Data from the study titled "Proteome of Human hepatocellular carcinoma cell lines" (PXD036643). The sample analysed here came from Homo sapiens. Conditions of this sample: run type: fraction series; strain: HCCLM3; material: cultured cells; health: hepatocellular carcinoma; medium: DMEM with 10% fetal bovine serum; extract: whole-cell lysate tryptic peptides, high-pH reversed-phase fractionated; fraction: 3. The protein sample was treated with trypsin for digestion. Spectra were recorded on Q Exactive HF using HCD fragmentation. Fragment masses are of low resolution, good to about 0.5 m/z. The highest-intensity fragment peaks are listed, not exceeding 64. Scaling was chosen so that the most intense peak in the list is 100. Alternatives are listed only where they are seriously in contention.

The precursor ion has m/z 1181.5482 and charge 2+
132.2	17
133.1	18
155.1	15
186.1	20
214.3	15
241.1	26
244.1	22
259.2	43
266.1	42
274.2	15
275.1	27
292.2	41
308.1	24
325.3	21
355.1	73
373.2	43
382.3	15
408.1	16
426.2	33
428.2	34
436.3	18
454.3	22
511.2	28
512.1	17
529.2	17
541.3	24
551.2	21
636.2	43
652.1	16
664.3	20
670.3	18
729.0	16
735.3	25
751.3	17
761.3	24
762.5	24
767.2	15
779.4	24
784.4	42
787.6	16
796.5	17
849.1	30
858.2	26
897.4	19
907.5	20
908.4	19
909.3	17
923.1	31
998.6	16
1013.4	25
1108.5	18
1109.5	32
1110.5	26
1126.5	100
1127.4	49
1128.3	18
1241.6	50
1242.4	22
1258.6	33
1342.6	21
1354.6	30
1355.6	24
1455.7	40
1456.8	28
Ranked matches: unassigned